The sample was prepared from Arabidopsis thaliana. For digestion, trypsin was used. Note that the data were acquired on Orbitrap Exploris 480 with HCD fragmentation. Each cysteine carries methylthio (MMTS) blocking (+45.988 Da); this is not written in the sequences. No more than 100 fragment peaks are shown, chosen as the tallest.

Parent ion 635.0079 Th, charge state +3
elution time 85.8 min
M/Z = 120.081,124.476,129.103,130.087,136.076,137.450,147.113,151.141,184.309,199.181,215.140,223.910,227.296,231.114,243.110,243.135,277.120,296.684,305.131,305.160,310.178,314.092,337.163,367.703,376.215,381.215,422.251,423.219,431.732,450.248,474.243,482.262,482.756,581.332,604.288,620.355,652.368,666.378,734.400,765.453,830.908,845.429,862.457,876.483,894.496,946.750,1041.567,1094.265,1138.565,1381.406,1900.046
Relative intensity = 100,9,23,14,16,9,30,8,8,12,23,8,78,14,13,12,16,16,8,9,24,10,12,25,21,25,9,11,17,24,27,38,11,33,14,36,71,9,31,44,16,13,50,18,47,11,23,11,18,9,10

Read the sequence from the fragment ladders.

The precursor is at m/z 635.0079, its charge is 3+, and its neutral mass is 1902.002 Da.

y series, C-terminal residue first, counted from water plus a proton (19.018):
y1 147.113: +128.095 = K
y2 310.178: +163.065 = Y
y3 381.215: +71.037 = A
y4 482.262: +101.047 = T
y5 581.332: +99.070 = V
y6 652.368: +71.036 = A
y7 765.453: +113.085 = L/I
y8 894.496: +129.043 = E
y9 1041.567: +147.071 = F
Delta (MH+ - last y): 861.44 = residues not identified by this step

b fragments, read from the N-terminus, starting with one proton (1.007):
b ion 337.163: +336.156 = residues not identified by this step
b ion 450.248: +113.085 = L/I
b ion 620.355: +170.107 = a gap consistent with A + V, or G + L/I
b ion 734.400: +114.045 = N
b ion 862.457: +128.057 = Q
b ion 1138.565: +276.108 = a gap consistent with E + F

These steps get as far as (336.156 Da)L(170.107 Da)NQFELAVTAYK, leaving the gaps open. Leu and Ile weigh the same, so both are written L.

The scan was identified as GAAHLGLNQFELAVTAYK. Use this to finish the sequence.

336.156 = GAAH (calculated 336.155)
170.107 = GL (calculated 170.106)
The whole peptide comes to 1902.000 Da, against 1902.002 measured.

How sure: high
Marked peaks: {"immonium F": 120.081, "y1-H2O": 129.103, "y1-NH3": 130.087, "immonium Y": 136.076, "y1": 147.113, "int. EL-CO": 215.140, "int. NQ": 243.110, "int. EL": 243.135, "int. FE": 277.120, "y2": 310.178, "b4": 337.163, "b8++": 367.703, "y3": 381.215, "a5": 422.251, "b9-NH3++": 423.219, "b9++": 431.732, "b5": 450.248, "y4": 482.262, "y5": 581.332, "b7": 620.355, "y6": 652.368, "b8": 734.400, "y7": 765.453, "b9-NH3": 845.429, "b9": 862.457, "y8-H2O": 876.483, "y8": 894.496, "y9": 1041.567, "b11": 1138.565}